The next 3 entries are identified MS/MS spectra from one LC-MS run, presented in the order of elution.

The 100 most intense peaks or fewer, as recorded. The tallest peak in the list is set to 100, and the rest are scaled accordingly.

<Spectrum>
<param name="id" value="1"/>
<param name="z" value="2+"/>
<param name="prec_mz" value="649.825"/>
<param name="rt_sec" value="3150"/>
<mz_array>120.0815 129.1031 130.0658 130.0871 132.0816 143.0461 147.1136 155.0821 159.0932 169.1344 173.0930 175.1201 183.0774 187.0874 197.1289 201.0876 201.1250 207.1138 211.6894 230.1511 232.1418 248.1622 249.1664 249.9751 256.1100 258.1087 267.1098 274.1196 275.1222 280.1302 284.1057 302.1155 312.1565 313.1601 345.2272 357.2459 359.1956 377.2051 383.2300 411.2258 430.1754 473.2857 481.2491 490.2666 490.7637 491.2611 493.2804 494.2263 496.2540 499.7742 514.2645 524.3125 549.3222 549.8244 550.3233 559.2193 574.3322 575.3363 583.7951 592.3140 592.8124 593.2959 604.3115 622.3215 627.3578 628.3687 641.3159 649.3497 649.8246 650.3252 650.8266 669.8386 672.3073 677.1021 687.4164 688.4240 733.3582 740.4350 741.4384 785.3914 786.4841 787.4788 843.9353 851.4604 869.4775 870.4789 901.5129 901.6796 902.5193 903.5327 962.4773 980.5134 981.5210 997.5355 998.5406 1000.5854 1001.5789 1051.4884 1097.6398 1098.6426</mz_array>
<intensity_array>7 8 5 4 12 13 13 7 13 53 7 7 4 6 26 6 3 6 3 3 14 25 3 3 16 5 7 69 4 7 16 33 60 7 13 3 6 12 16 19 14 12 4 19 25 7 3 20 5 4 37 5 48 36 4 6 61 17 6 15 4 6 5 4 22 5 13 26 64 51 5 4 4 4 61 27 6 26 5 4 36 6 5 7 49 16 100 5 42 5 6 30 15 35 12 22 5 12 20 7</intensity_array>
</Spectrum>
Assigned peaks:
  274.1196 a2
  649.8246 prec 2+
  650.3252 prec 2+ isotope
  869.4775 y7
  514.2645 y4
  997.5355 y8
  302.1155 b2
  980.5134 y8-NH3
  740.4350 y6
  490.7637 y8-NH3 2+
  248.1622 y2
  627.3578 y5
  490.2666 y8-H2O 2+
  870.4789 y7 isotope
  284.1057 b2-H2O
  592.3140 y9 2+
  981.5210 y8-NH3 isotope
  430.1754 b3
  147.1136 y1
  159.0932 imm. W
  641.3159 prec-NH3 2+
  1051.4884 b8
  998.5406 y8 isotope
  377.2051 y3
  129.1031 y1-H2O
  851.4604 y7-H2O
  491.2611 y8-NH3 2+ isotope
  559.2193 b4
  359.1956 y3-H2O
  583.7951 y9-NH3 2+
  650.8266 prec 2+ 2nd isotope
  741.4384 y6 isotope
  496.2540 y4-H2O
  672.3073 b5
  785.3914 b6
  592.8124 y9 2+ isotope
  130.0871 y1-NH3
  275.1222 a2 isotope
  493.2804 internal ELLH
  249.1664 y2 isotope
  230.1511 y2-H2O
Call: N(deam)WQELLHETK [99%]
Chemical formula: C58H87N15O19
Calculated mass: 1297.6303 Da
Protein: Synaptonemal complex central element protein 3 (SYCE3, A1L190)
Stretches of unproven order: none

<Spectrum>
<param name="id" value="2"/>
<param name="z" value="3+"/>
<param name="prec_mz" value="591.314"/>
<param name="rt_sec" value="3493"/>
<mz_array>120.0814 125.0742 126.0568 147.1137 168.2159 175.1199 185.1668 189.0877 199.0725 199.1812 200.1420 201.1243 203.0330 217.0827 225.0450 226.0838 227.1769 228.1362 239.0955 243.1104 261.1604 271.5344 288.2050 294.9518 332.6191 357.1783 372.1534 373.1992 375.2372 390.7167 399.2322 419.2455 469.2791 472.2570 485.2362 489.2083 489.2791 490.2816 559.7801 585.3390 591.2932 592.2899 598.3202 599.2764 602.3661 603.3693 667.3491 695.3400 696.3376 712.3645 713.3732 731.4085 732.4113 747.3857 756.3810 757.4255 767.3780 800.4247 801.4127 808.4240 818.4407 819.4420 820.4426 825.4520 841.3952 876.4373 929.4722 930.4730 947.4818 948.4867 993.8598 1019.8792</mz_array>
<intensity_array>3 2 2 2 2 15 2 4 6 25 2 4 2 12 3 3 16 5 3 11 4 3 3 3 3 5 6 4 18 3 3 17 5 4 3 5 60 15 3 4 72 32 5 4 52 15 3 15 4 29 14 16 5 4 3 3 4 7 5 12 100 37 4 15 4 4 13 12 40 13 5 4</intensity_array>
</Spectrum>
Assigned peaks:
  818.4407 y7
  489.2791 y4
  602.3661 y5
  947.4818 y8
  819.4420 y7 isotope
  712.3645 b6
  199.1812 a2
  375.2372 y3
  227.1769 b2
  731.4085 y6
  175.1199 y1
  695.3400 b6-NH3
  825.4520 b7
  490.2816 y4 isotope
  603.3693 y5 isotope
  713.3732 b6 isotope
  929.4722 y8-H2O
  948.4867 y8 isotope
  217.0827 internal ES
  808.4240 b7-NH3
  930.4730 y8-H2O isotope
  243.1104 internal NQ
  800.4247 y7-H2O
  372.1534 internal NQE
  199.0725 internal ES-H2O
  732.4113 y6 isotope
  801.4127 y7-NH3
  228.1362 internal LN
  357.1783 internal ENI
  598.3202 b5
  469.2791 b4
  472.2570 y4-NH3
  189.0877 internal ES-CO
  585.3390 y5-NH3
  696.3376 b6-NH3 isotope
  820.4426 y7 2nd isotope
  201.1243 internal SL
  485.2362 internal LNQE
  288.2050 y2
  200.1420 internal LN-CO
Call: LLNQENIESELNSLR [99%]
Chemical formula: C74H126N22O28
Calculated mass: 1770.9112 Da
Protein: Centromere-associated protein E (CENPE, Q02224)
Stretches of unproven order: N3-Q4

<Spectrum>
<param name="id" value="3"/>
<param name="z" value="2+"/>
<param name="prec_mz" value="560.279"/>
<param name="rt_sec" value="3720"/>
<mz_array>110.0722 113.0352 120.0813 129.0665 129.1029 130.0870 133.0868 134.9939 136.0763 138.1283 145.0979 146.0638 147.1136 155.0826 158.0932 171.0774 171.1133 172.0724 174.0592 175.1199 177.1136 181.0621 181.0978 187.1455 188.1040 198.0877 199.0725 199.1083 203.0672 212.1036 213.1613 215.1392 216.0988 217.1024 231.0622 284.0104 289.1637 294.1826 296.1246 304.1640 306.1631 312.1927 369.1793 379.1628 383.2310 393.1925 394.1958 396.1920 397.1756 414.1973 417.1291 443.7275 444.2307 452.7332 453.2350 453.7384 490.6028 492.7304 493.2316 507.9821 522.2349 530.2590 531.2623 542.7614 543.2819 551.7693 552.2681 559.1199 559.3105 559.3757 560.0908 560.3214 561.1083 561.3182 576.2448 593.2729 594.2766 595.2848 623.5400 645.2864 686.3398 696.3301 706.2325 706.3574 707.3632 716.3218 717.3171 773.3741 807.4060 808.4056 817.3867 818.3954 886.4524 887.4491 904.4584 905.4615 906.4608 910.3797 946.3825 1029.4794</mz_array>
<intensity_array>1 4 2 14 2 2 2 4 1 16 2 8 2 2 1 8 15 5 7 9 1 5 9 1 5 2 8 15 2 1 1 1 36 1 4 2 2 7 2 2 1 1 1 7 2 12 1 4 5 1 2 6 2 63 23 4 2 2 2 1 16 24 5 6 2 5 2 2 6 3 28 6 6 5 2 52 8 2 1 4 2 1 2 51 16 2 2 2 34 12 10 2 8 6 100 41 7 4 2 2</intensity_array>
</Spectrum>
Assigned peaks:
  904.4584 y8
  452.7332 y8 2+
  593.2729 y5
  706.3574 y6
  905.4615 y8 isotope
  216.0988 b2
  807.4060 y7
  453.2350 y8 2+ isotope
  522.2349 y4
  707.3632 y6 isotope
  171.1133 internal PT-CO
  199.1083 internal PT
  393.1925 y3
  808.4056 y7 isotope
  175.1199 y1
  181.0978 internal PT-H2O
  886.4524 y8-H2O
  594.2766 y5 isotope
  199.0725 b2-NH3
  294.1826 internal PTL-H2O
  906.4608 y8 2nd isotope
  443.7275 y8-H2O 2+
  887.4491 y8-H2O isotope
  188.1040 a2
  551.7693 prec-NH3 2+
  397.1756 b4-NH3
  453.7384 y8 2+ 2nd isotope
  396.1920 b4-H2O
  552.2681 prec-NH3 2+ isotope
  383.2310 internal PTLA
  296.1246 b3-NH3
  595.2848 y5 2nd isotope
  198.0877 b2-H2O
  576.2448 y5-NH3
  444.2307 y8-H2O 2+ isotope
  217.1024 b2 isotope
  158.0932 y1-NH3
  312.1927 internal PTL
  306.1631 y2
  212.1036 internal NP
  187.1455 internal TL-CO
  414.1973 b4
  215.1392 internal TL
  394.1958 y3 isotope
Call: TNPTLAESMR [99%]
Chemical formula: C45H78N14O17S
Calculated mass: 1118.5390 Da
Protein: Synaptonemal complex central element protein 3 (SYCE3, A1L190)
Stretches of unproven order: T1-N2

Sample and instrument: Taxonomy: Homo sapiens. Digestion enzyme: trypsin. Tandem mass spectra were obtained by HCD.